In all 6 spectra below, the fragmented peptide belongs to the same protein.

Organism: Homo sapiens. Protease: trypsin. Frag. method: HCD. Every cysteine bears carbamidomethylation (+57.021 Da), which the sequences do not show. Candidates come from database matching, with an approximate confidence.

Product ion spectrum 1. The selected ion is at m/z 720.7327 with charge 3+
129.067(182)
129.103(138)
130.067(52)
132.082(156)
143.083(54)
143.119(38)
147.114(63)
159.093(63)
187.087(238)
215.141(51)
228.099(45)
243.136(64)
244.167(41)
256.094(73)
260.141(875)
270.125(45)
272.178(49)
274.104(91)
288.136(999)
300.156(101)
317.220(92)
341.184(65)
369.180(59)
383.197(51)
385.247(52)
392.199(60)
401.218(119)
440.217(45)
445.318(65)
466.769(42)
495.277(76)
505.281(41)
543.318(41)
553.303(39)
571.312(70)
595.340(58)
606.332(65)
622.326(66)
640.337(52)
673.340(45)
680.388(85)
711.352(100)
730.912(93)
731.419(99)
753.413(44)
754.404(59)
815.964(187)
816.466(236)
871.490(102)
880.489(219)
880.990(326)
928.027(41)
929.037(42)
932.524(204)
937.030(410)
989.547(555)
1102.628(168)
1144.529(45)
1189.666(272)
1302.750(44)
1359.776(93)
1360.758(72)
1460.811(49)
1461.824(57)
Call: TWIEGLTGLSIGPDFQKGLK
Certainty: 0.99
Annotated peaks:
129.067(182) = ?
129.103(138) = y1-H2O+
130.067(52) = ?
132.082(156) = ?
143.083(54) = ?
143.119(38) = ?
147.114(63) = y1+
159.093(63) = Imm-W
187.087(238) = ?
215.141(51) = internal LT
228.099(45) = ?
243.136(64) = internal IE
244.167(41) = ?
256.094(73) = ?
260.141(875) = a2+
270.125(45) = b2-H2O+
272.178(49) = ?
274.104(91) = ?
288.136(999) = b2+
300.156(101) = internal IEG
317.220(92) = y3+
341.184(65) = ?
369.180(59) = ?
383.197(51) = internal IGPD
385.247(52) = internal LTGL
392.199(60) = ?
401.218(119) = b3+
440.217(45) = ?
445.318(65) = y4+
466.769(42) = y8++
495.277(76) = y9++
505.281(41) = ?
543.318(41) = ?
553.303(39) = ?
571.312(70) = ?
595.340(58) = y11++
606.332(65) = ?
622.326(66) = ?
640.337(52) = ?
673.340(45) = ?
680.388(85) = y13++
711.352(100) = ?
730.912(93) = y14++
731.419(99) = y14++ M+1
753.413(44) = ?
754.404(59) = ?
815.964(187) = y16++
816.466(236) = y16++ M+1
871.490(102) = y17-H2O++
880.489(219) = y17++
880.990(326) = y17++ M+1
928.027(41) = y18-H2O++
929.037(42) = ?
932.524(204) = y8+
937.030(410) = y18++
989.547(555) = y9+
1102.628(168) = y10+
1144.529(45) = ?
1189.666(272) = y11+
1302.750(44) = y12+
1359.776(93) = y13+
1360.758(72) = ?
1460.811(49) = y14+
1461.824(57) = y14+ M+1

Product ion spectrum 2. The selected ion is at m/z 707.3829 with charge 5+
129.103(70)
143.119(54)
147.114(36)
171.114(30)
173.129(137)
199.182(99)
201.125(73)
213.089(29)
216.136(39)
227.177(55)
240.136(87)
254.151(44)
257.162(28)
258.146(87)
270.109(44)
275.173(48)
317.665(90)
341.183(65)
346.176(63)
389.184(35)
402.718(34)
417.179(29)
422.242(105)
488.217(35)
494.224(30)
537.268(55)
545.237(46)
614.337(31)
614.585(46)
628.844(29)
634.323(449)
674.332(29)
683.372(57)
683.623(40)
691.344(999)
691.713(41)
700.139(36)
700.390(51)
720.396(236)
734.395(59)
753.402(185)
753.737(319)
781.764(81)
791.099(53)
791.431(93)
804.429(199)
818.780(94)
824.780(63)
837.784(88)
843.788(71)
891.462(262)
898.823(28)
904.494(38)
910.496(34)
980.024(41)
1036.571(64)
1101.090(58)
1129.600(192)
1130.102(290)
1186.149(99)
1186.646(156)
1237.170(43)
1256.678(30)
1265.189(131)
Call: LLSKYDPQKEAELRTWIEGLTGLSIGPDFQK
Certainty: 0.99
Annotated peaks:
129.103(70) = y1-H2O+
143.119(54) = internal GL-CO
147.114(36) = y1+
171.114(30) = internal GL
173.129(137) = internal LS-CO
199.182(99) = a2+
201.125(73) = internal LS
213.089(29) = internal DP
216.136(39) = internal SK
227.177(55) = b2+
240.136(87) = ?
254.151(44) = ?
257.162(28) = y2-H2O+
258.146(87) = y2-NH3+
270.109(44) = internal GPD
275.173(48) = y2+
317.665(90) = y5++
341.183(65) = ?
346.176(63) = y6++
389.184(35) = ?
402.718(34) = y7++
417.179(29) = internal GPDF
422.242(105) = y3+
488.217(35) = internal PDFQ
494.224(30) = internal SKYD
537.268(55) = y4+
545.237(46) = ?
614.337(31) = ?
614.585(46) = ?
628.844(29) = ?
634.323(449) = y5+
674.332(29) = ?
683.372(57) = ?
683.623(40) = ?
691.344(999) = y6+
691.713(41) = ?
700.139(36) = ?
700.390(51) = ?
720.396(236) = b6+
734.395(59) = b18+++
753.402(185) = b19+++
753.737(319) = b19+++ M+1
781.764(81) = ?
791.099(53) = b20+++
791.431(93) = b20+++ M+1
804.429(199) = y7+
818.780(94) = ?
824.780(63) = b21+++
837.784(88) = ?
843.788(71) = b22+++
891.462(262) = y8+
898.823(28) = ?
904.494(38) = ?
910.496(34) = b24+++
980.024(41) = b16++
1036.571(64) = b17++
1101.090(58) = b18++
1129.600(192) = b19++
1130.102(290) = b19++ M+1
1186.149(99) = b20++
1186.646(156) = b20++ M+1
1237.170(43) = ?
1256.678(30) = ?
1265.189(131) = ?

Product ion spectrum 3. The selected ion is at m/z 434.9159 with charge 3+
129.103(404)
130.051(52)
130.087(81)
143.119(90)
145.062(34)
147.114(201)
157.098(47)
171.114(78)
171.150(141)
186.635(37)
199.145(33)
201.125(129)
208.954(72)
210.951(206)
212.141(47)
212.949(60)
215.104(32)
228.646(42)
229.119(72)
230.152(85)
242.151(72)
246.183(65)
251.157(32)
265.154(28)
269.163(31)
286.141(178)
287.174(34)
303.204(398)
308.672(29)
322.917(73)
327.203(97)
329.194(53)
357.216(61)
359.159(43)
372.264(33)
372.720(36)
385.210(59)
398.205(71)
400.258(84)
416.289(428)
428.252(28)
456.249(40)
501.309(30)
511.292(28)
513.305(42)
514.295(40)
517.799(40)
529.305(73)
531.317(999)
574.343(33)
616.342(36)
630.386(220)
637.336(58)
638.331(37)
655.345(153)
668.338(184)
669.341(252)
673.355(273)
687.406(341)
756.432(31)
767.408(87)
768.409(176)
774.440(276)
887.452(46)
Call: TKGLQ(+0.98)SGVDIGVK
Certainty: 0.99
Annotated peaks:
129.103(404) = y1-H2O+
130.051(52) = ?
130.087(81) = y1-NH3+
143.119(90) = internal GL-CO
145.062(34) = internal SG
147.114(201) = y1+
157.098(47) = internal GV
171.114(78) = internal GL
171.150(141) = ?
186.635(37) = ?
199.145(33) = ?
201.125(129) = internal DI-CO
208.954(72) = ?
210.951(206) = ?
212.141(47) = b2-H2O+
212.949(60) = ?
215.104(32) = internal VD
228.646(42) = ?
229.119(72) = internal DI
230.152(85) = b2+
242.151(72) = ?
246.183(65) = y2+
251.157(32) = ?
265.154(28) = b5++
269.163(31) = b3-H2O+
286.141(178) = internal DIG
287.174(34) = b3+
303.204(398) = y3+
308.672(29) = b6++
322.917(73) = ?
327.203(97) = ?
329.194(53) = ?
357.216(61) = ?
359.159(43) = internal SGVD
372.264(33) = a4+
372.720(36) = ?
385.210(59) = internal GVDI
398.205(71) = ?
400.258(84) = b4+
416.289(428) = y4+
428.252(28) = internal KGLQ(+0.98)
456.249(40) = ?
501.309(30) = a5+
511.292(28) = b5-H2O+
513.305(42) = y5-H2O+
514.295(40) = y5-NH3+
517.799(40) = ?
529.305(73) = b5+
531.317(999) = y5+
574.343(33) = ?
616.342(36) = ?
630.386(220) = y6+
637.336(58) = ?
638.331(37) = ?
655.345(153) = b7-H2O+
668.338(184) = ?
669.341(252) = ?
673.355(273) = b7+
687.406(341) = y7+
756.432(31) = y8-H2O+
767.408(87) = ?
768.409(176) = ?
774.440(276) = y8+
887.452(46) = b9+

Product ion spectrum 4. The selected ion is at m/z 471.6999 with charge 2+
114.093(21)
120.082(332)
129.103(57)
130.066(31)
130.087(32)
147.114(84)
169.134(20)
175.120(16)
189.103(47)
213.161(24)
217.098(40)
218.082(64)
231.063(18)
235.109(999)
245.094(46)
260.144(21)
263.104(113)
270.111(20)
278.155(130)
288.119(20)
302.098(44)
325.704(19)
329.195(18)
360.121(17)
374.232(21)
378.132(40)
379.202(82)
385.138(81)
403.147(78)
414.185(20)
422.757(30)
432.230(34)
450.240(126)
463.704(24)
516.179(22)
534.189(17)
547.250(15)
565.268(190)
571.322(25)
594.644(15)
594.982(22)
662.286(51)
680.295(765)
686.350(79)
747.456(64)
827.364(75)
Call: N(+0.98)FDDATMK
Certainty: 0.99
Annotated peaks:
114.093(21) = ?
120.082(332) = Imm-F
129.103(57) = y1-H2O+
130.066(31) = ?
130.087(32) = y1-NH3+
147.114(84) = y1+
169.134(20) = ?
175.120(16) = ?
189.103(47) = ?
213.161(24) = ?
217.098(40) = ?
218.082(64) = ?
231.063(18) = internal DD
235.109(999) = a2+
245.094(46) = b2-H2O+
260.144(21) = y2-H2O+
263.104(113) = b2+
270.111(20) = internal DAT-H2O
278.155(130) = y2+
288.119(20) = internal DAT
302.098(44) = internal DDA
325.704(19) = ?
329.195(18) = ?
360.121(17) = b3-H2O+
374.232(21) = ?
378.132(40) = b3+
379.202(82) = y3+
385.138(81) = ?
403.147(78) = internal DDAT
414.185(20) = y7++
422.757(30) = ?
432.230(34) = y4-H2O+
450.240(126) = y4+
463.704(24) = ?
516.179(22) = ?
534.189(17) = ?
547.250(15) = ?
565.268(190) = y5+
571.322(25) = ?
594.644(15) = ?
594.982(22) = ?
662.286(51) = y6-H2O+
680.295(765) = y6+
686.350(79) = ?
747.456(64) = ?
827.364(75) = y7+

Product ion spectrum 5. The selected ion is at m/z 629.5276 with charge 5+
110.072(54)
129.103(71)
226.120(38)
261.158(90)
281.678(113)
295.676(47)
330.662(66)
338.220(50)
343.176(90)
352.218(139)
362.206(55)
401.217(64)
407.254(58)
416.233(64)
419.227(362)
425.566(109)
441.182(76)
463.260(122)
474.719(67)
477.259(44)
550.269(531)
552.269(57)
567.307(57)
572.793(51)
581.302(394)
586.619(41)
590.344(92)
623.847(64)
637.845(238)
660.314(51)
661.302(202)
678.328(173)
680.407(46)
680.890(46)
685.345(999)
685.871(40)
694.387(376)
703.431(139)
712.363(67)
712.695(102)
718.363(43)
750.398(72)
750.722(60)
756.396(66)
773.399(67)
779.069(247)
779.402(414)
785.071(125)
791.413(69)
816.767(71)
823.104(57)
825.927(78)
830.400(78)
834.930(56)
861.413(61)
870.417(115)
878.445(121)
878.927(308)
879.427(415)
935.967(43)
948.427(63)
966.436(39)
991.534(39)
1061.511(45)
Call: RHLYDPKNHILPPMDHSTISLQMGTNK
Certainty: 0.99
Annotated peaks:
110.072(54) = Imm-H
129.103(71) = y1-H2O+
226.120(38) = ?
261.158(90) = y2+
281.678(113) = ?
295.676(47) = ?
330.662(66) = y6-H2O++
338.220(50) = ?
343.176(90) = b5++
352.218(139) = ?
362.206(55) = y3+
401.217(64) = y4-H2O+
407.254(58) = b3+
416.233(64) = ?
419.227(362) = y4+
425.566(109) = b10+++
441.182(76) = internal PPMD
463.260(122) = b11+++
474.719(67) = ?
477.259(44) = internal PKNH
550.269(531) = y5+
552.269(57) = ?
567.307(57) = ?
572.793(51) = b9-NH3++
581.302(394) = b9++
586.619(41) = ?
590.344(92) = internal PKNHI
623.847(64) = ?
637.845(238) = b10++
660.314(51) = y6-H2O+
661.302(202) = y6-NH3+
678.328(173) = y6+
680.407(46) = ?
680.890(46) = ?
685.345(999) = b5+
685.871(40) = b11-NH3++
694.387(376) = b11++
703.431(139) = internal PKNHIL
712.363(67) = ?
712.695(102) = ?
718.363(43) = b18+++
750.398(72) = ?
750.722(60) = ?
756.396(66) = ?
773.399(67) = y7-H2O+
779.069(247) = ?
779.402(414) = ?
785.071(125) = b20+++
791.413(69) = y7+
816.767(71) = ?
823.104(57) = ?
825.927(78) = ?
830.400(78) = y15++
834.930(56) = ?
861.413(61) = y8-NH3+
870.417(115) = y16-NH3++
878.445(121) = y8+
878.927(308) = y16++
879.427(415) = y16++ M+1
935.967(43) = ?
948.427(63) = ?
966.436(39) = ?
991.534(39) = y9+
1061.511(45) = ?

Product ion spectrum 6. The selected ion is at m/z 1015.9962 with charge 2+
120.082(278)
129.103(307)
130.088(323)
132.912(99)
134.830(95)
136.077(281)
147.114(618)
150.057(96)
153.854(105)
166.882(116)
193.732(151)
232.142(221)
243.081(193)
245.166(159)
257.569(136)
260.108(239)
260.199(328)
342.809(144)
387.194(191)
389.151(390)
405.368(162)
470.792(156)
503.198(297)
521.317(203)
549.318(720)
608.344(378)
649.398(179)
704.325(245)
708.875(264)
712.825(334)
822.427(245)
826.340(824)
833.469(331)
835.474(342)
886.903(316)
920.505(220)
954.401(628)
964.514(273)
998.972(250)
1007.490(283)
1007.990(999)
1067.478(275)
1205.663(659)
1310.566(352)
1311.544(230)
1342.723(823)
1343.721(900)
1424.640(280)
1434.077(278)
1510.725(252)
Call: (+42.01)-SMQNWHQLENLSNFIK
Certainty: 0.99
Annotated peaks:
120.082(278) = Imm-F
129.103(307) = y1-H2O+
130.088(323) = y1-NH3+
132.912(99) = ?
134.830(95) = ?
136.077(281) = ?
147.114(618) = y1+
150.057(96) = ?
153.854(105) = ?
166.882(116) = ?
193.732(151) = ?
232.142(221) = ?
243.081(193) = b2-H2O+
245.166(159) = ?
257.569(136) = ?
260.108(239) = internal MQ
260.199(328) = y2+
342.809(144) = ?
387.194(191) = ?
389.151(390) = b3+
405.368(162) = ?
470.792(156) = ?
503.198(297) = b4+
521.317(203) = y4+
549.318(720) = ?
608.344(378) = y5+
649.398(179) = ?
704.325(245) = ?
708.875(264) = ?
712.825(334) = ?
822.427(245) = ?
826.340(824) = b6+
833.469(331) = ?
835.474(342) = y7+
886.903(316) = ?
920.505(220) = ?
954.401(628) = b7+
964.514(273) = y8+
998.972(250) = ?
1007.490(283) = precursor-NH3++
1007.990(999) = ?
1067.478(275) = b8+
1205.663(659) = y10+
1310.566(352) = b10+
1311.544(230) = ?
1342.723(823) = y11+
1343.721(900) = y11+ M+1
1424.640(280) = ?
1434.077(278) = ?
1510.725(252) = ?

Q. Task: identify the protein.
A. Calponin-2 (CNN2, Q99439).

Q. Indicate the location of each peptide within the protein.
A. LLSKYDPQKEAELRTWIEGLTGLSIGPDFQK (22-52), TWIEGLTGLSIGPDFQKGLK (36-55), SMQNWHQLENLSNFIK (78-93), TKGLQSGVDIGVK (133-145), NFDDATMK (153-160), RHLYDPKNHILPPMDHSTISLQMGTNK (188-214).

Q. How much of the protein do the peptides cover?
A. They cover 98 of 309 residues (32%).